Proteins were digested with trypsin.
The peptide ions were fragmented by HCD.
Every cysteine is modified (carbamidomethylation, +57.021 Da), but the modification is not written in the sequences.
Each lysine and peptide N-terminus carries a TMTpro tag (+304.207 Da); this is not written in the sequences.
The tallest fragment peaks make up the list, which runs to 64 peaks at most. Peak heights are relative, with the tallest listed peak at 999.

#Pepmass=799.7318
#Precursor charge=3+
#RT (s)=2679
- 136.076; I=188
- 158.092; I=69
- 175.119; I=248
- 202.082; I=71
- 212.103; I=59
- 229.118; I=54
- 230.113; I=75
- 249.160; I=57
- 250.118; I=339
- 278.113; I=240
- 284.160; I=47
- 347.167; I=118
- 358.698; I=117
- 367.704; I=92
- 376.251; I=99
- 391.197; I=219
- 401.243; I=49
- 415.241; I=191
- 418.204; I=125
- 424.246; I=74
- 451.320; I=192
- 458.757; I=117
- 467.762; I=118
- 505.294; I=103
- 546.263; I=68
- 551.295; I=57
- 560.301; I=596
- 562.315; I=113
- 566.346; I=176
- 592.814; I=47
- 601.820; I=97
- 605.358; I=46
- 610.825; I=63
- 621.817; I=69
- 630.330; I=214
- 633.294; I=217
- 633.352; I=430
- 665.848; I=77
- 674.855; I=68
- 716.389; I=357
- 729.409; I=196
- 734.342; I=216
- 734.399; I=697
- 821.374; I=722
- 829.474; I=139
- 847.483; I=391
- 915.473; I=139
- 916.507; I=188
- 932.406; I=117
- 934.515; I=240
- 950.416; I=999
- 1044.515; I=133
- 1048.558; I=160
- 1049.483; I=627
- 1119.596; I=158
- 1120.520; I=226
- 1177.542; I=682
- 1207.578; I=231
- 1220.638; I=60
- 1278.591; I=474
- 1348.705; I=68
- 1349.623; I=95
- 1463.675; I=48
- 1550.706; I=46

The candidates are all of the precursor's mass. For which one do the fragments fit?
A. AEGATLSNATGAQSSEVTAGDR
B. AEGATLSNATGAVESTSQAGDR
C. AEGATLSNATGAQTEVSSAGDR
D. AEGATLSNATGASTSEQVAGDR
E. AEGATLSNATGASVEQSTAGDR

B.

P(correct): 0.99
Assigned peaks:
- y9, 950.416
- y8, 821.374
- b5, 734.399
- y12, 1177.542
- y10, 1049.483
- y13, 1278.591
- b4, 633.352
- b6, 847.483
- b5-H2O, 716.389
- y1, 175.119
- b7, 934.515
- y11, 1120.520
- y6, 633.294
- y7, 734.342
- b7-H2O, 916.507
- b8, 1048.558
- b9, 1119.596
- b6-H2O, 829.474
- y4, 418.204
- y3, 347.167
- y9-H2O, 932.406
- b3, 562.315
- b2, 505.294
- b1, 376.251
- y14, 1349.623
- GAT internal, 230.113
- SN internal, 202.082
- y1-NH3, 158.092
- y5, 546.263
- b12, 1348.705
- b10, 1220.638
- GAT-H2O internal, 212.103
- VE internal, 229.118
- y15, 1463.675
- a4, 605.358
- y16, 1550.706